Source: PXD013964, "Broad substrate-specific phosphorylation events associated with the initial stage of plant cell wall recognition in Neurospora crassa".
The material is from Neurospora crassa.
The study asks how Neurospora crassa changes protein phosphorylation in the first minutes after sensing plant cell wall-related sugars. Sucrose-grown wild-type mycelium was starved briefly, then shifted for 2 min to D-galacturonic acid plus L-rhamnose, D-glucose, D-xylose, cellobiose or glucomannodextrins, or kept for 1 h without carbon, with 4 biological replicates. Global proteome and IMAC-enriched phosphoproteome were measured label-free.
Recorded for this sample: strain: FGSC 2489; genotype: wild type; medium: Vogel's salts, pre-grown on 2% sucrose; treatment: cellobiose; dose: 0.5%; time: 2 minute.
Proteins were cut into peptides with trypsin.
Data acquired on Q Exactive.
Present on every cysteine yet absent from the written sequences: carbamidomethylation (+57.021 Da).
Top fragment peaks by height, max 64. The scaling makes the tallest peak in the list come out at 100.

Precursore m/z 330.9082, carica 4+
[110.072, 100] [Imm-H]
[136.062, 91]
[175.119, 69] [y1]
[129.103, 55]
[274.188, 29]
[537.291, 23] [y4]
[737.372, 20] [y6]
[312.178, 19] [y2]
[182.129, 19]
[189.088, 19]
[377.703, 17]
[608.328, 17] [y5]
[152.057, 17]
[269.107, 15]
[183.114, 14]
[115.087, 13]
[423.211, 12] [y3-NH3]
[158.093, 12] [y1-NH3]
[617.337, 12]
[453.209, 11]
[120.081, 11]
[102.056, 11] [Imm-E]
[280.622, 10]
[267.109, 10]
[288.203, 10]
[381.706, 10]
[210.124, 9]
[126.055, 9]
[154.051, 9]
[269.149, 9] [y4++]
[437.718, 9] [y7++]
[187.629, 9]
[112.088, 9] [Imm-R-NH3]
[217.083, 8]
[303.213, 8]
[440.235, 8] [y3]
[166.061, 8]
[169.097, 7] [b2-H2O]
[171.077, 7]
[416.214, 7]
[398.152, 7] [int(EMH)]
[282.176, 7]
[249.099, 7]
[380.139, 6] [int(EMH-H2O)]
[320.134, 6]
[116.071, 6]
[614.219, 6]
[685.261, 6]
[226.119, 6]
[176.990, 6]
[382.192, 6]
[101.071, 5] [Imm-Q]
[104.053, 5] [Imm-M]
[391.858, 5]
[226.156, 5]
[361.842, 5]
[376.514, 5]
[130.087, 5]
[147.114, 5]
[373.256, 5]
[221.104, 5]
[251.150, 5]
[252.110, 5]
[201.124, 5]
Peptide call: VSEMHEAPQHR, 99%
Mods: none; Formula: C54H85N19O18S; Theoretical neutral mass: 1319.6041 Da; Precursor mass error: -0.3 ppm; Matched intensity: 39%; Bonds covered: 7 of 10; Source protein: SAP domain-containing protein (NCU07731, Q7S8Q9); Organism: Neurospora crassa; Residues the ladder does not order: V1-M4